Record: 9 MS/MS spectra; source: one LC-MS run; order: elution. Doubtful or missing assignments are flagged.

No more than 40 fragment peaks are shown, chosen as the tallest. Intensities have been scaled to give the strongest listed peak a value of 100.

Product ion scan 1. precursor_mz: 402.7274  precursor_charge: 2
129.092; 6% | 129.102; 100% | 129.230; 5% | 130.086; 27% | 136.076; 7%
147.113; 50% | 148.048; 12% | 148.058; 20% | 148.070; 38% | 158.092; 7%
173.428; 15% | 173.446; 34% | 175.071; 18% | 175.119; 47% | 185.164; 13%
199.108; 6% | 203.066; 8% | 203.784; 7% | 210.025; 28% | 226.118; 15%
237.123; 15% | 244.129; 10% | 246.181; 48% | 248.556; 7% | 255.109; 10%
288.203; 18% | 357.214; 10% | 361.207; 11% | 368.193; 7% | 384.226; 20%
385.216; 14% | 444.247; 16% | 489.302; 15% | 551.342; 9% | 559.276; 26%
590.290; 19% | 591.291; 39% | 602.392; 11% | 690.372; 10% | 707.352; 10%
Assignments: y1-18 at 129.102; y1-17 at 130.086; y1 at 147.113; a2 at 175.071; b2 at 203.066; y2 at 246.181; int. LKD at 357.214; y3 at 361.207; b4 at 444.247; y4 at 489.302; b5 at 559.276; y5 at 602.392
Peptide candidates:
* DSLKDVK (confident)
Intensity explained: 43%
Bonds covered: 5 of 6
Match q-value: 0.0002
Stretches of unproven order: D1-S2

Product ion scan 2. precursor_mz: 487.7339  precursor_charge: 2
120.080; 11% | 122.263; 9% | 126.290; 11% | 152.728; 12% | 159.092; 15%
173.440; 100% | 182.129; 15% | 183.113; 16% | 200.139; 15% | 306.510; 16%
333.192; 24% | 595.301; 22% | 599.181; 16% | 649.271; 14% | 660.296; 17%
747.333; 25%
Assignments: imm W at 159.092; a2 at 200.139; y2 at 333.192; y5 at 660.296; y6 at 747.333
Peptide candidates:
* QVSPDDWK (fairly confident)
Intensity explained: 28%
Bonds covered: 3 of 7
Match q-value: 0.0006
Species: Mus musculus
Stretches of unproven order: Q1-V2, P4-D6, W7-K8

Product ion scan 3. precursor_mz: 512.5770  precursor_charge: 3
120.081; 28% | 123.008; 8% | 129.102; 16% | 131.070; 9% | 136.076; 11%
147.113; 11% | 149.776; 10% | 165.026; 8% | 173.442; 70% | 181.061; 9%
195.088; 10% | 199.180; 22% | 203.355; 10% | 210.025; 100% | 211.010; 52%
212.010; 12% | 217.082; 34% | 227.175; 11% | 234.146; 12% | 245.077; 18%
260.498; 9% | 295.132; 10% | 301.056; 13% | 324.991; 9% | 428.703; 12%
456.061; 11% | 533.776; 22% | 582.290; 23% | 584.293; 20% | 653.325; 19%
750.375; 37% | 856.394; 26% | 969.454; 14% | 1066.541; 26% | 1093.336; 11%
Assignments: imm F at 120.081; y1-18 at 129.102; y1 at 147.113; a2 at 217.082; y2 at 234.146; b2 at 245.077; y5 at 582.290; y6 at 653.325; y7 at 750.375
Peptide candidates:
* DELGHSFPANSFSK (fairly confident)
Intensity explained: 27%
Bonds covered: 6 of 13
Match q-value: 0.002
Species: Mus musculus
Stretches of unproven order: D1-E2, L3-F7, N10-F12

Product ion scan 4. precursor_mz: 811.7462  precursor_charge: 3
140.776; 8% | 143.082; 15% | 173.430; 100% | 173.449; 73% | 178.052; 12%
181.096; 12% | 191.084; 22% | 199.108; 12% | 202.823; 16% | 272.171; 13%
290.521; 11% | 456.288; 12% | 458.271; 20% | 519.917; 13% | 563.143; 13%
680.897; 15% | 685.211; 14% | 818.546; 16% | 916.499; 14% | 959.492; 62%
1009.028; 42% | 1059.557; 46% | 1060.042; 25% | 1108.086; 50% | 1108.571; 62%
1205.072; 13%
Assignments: a2 at 191.084; y2 at 272.171; y4 at 458.271; y17^2 at 959.492; y18^2 at 1009.028; y19^2 at 1059.557; y20^2 at 1108.086
Peptide candidates:
* SMPTVSLRPQSFNTDSQVSVPR (fairly confident)
Intensity explained: 36%
Bonds covered: 6 of 21
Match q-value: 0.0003
Species: Mus musculus
Stretches of unproven order: S1-M2, S6-V18, S19-V20, P21-R22

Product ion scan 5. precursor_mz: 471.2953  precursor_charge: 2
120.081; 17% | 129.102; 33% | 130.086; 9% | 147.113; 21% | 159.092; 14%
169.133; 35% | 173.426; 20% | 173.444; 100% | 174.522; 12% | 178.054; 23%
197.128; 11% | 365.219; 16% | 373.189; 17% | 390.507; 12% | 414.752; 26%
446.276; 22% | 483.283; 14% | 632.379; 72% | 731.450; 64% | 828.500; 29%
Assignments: y1-18 at 129.102; y1-17 at 130.086; y1 at 147.113; imm W at 159.092; int. PV-28 at 169.133; int. PV at 197.128; int. SVW at 373.189; y7^2 at 414.752; y3 at 446.276; y5 at 632.379; y6 at 731.450; y7 at 828.500
Peptide candidates:
* IPVSVWIK (confident)
Intensity explained: 62%
Bonds covered: 5 of 7
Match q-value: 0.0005
Species: Mus musculus
Stretches of unproven order: S4-V5, W6-I7

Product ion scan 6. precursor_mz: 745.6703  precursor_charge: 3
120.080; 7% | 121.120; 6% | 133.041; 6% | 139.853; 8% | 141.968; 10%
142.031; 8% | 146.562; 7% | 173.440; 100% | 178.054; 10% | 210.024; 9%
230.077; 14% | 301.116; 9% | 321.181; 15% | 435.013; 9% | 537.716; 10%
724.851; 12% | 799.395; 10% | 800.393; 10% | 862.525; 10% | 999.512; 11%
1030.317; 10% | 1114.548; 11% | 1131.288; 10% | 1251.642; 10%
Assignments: imm F at 120.080; b2 at 230.077; b3 at 301.116; y7 at 799.395; y7 isotope at 800.393; y9 at 999.512; y10 at 1114.548
Peptide candidates:
* NDANTNSAFWDSLHLDDATK (fairly confident)
Intensity explained: 22%
Bonds covered: 5 of 19
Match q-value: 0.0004
Species: Mus musculus
Stretches of unproven order: N1-D2, N4-W10, S12-L13, H14-K20

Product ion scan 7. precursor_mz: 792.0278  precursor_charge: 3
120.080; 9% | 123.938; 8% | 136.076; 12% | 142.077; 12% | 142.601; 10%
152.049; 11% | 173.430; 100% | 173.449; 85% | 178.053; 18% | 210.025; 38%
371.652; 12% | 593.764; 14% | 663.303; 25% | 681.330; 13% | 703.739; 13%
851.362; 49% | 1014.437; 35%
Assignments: imm F at 120.080; imm Y at 136.076; y6 at 663.303; y8 at 851.362; y9 at 1014.437
Peptide candidates:
* LPC[Carbamidomethyl]VFIC[Carbamidomethyl]ENNLYGMGTSNER (tentative)

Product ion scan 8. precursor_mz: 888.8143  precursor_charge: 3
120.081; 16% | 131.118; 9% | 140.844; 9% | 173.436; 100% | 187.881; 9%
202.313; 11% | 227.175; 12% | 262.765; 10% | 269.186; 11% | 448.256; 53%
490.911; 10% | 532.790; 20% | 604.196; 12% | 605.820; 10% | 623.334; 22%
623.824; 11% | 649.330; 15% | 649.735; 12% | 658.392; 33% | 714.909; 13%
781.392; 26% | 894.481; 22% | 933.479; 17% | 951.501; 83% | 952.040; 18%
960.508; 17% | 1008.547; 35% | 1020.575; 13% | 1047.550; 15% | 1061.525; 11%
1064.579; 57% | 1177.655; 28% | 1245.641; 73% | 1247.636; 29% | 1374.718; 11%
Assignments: imm F at 120.081; int. IL at 227.175; y4 at 448.256; b10^2 at 532.790; y12^2 at 623.334; b6-18 at 649.330; y6 at 658.392; b7 at 781.392; b8 at 894.481; b9-18 at 933.479; b9 at 951.501; y9 at 960.508; b10-17 at 1047.550; b10 at 1064.579; b11 at 1177.655; y12 at 1245.641
Peptide candidates:
* ETHSVLNLGILLEPSTTNSPLPGFK (fairly confident)
Intensity explained: 60%
Bonds covered: 9 of 24
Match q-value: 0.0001
Species: Mus musculus
Stretches of unproven order: E1-N7, L12-E13, P14-T16, T17-S19, P20-L21, P22-K25

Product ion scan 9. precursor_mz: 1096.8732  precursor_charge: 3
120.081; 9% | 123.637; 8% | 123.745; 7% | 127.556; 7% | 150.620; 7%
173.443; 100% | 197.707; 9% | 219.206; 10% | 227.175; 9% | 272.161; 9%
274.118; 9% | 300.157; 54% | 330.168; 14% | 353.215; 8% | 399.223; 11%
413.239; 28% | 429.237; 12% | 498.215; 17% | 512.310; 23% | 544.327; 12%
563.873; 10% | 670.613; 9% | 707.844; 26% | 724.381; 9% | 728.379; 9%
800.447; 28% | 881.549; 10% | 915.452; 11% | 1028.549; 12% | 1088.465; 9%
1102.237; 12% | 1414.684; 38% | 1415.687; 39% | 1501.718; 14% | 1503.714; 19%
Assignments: imm F at 120.081; int. II at 227.175; a3 at 272.161; b3 at 300.157; int. SEL at 330.168; b4 at 413.239; int. IVSE at 429.237; b5 at 512.310; y4 at 544.327; y12^2 at 707.844; b7 at 728.379; y7 at 800.447; y8 at 915.452; y9 at 1028.549; y12 at 1414.684; y12 isotope at 1415.687; y13 at 1501.718
Peptide candidates:
* ADIIVSELLGSFADNELSPEC[Carbamidomethyl]LDGAQHFLK (fairly confident)
Intensity explained: 56%
Bonds covered: 10 of 29
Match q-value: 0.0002
Species: Mus musculus
Stretches of unproven order: A1-I3, S6-E7, L8-L17, P19-C21, G24-Q26, H27-K30

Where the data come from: Origin (species): Mus musculus. Immunoprecipitation of SLX/SLXL1 from mouse testis lysate followed by mass spectrometry. Testes from wild type, Slx knockout, Slxl1 knockout and double knockout males were compared to identify interacting proteins. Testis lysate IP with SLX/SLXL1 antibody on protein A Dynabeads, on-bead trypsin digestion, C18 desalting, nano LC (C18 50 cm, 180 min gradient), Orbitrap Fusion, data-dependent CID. Experimental condition: material: testis lysate; treatment: SLX/SLXL1 antibody immunoprecipitation. Enzymatic digestion was performed using trypsin. Spectra were acquired by HCD fragmentation.